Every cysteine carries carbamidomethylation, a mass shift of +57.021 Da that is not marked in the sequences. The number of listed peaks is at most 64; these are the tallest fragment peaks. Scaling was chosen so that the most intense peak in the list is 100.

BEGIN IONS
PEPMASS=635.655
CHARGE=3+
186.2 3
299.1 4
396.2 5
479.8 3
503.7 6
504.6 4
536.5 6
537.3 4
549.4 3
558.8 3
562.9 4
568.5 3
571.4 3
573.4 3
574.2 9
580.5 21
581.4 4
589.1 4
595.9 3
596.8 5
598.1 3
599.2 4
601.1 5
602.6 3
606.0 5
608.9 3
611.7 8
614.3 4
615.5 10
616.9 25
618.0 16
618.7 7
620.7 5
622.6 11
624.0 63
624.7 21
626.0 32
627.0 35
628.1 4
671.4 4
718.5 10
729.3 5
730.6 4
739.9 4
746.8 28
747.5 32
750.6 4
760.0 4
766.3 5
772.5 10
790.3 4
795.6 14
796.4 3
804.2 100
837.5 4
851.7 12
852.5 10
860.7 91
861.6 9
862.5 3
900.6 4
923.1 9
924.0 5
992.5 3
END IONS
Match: ANLNGYLSYHTGQPLEK
Conf.: 99%
PTMs: none
Monoisotopic mass: 1903.9428 Da
Matched intensity: 41%
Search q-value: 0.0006
Order not shown by the fragments: A1-N2, Y6-L7, S8-H10, Q13-K17
Peak identities:
y5 614.3
y6 671.4
y7 772.5
y10^2 580.5
y12^2 718.5
y13^2 746.8
y14^2 804.2
y15^2 860.7
y15^3 574.2
b2 186.2
b3 299.1
y15-18^2 851.7
b4-17 396.2
b7-17 729.3

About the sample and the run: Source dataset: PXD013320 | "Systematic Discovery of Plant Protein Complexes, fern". Taxonomy: Ceratopteris richardii. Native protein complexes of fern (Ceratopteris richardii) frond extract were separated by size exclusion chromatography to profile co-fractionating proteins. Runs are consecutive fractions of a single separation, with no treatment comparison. Conditions of this sample: run type: fraction series; material: frond extract; extract: native extract, size exclusion chromatography. Peptides were generated by digestion with trypsin. Data were collected on Orbitrap Fusion. Fragment m/z values are accurate only to about 0.5.